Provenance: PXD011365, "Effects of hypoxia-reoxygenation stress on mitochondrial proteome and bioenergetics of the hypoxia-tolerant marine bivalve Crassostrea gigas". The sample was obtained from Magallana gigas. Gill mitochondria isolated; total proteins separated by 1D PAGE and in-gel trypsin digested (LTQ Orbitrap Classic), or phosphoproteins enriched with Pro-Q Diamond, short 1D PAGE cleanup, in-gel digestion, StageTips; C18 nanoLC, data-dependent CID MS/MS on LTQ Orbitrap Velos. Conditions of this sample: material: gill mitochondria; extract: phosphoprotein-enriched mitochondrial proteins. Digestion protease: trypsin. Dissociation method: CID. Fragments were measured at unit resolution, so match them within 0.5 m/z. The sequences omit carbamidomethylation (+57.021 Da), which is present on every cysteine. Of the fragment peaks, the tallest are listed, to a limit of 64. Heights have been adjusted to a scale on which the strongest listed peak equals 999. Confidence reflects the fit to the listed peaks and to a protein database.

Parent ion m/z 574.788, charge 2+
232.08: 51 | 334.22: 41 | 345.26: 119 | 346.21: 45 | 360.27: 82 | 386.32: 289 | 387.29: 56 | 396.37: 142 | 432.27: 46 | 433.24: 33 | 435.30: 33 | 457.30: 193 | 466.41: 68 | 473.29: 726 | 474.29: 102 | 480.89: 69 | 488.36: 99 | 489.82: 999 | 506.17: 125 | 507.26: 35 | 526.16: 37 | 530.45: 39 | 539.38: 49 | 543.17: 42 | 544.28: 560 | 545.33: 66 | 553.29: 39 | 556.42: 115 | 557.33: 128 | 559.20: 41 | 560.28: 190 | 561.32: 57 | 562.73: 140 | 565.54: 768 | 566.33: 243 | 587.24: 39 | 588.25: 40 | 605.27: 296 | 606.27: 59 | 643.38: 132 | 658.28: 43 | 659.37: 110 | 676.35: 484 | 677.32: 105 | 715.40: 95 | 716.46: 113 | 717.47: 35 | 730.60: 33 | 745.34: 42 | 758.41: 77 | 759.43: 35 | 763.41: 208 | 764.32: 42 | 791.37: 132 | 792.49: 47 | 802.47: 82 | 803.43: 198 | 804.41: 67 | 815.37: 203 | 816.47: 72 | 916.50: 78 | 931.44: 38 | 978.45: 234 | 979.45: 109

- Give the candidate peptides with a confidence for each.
  AVYGDVASPNR, 99%

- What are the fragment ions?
  b3 = 334.22 | y3 = 386.32 | y3 M+1 = 387.29 | y4 = 473.29 | y4 M+1 = 474.29 | y9++ = 489.82 | b5 = 506.17 | b5 M+1 = 507.26 | y10++ = 539.38 | y5 = 544.28 | y5 M+1 = 545.33 | precursor-H2O++ = 565.54 | b6-H2O = 587.24 | b6 = 605.27 | b6 M+1 = 606.27 | y6 = 643.38 | b7-H2O = 658.28 | b7 = 676.35 | b7 M+1 = 677.32 | b8-H2O = 745.34 | y7 = 758.41 | y7 M+1 = 759.43 | b8 = 763.41 | b8 M+1 = 764.32 | y8 = 815.37 | y8 M+1 = 816.47 | y9 = 978.45 | y9 M+1 = 979.45

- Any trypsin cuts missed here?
  No.

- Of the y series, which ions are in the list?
  y3, y4, y5, y6, y7, y8, y9 and y10.

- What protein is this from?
  Annexin (CGI_10019493, K1RTF1), residues 371 to 381; number of other genes with the same peptide: 4.

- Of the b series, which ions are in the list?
  b3, b5, b6, b7 and b8.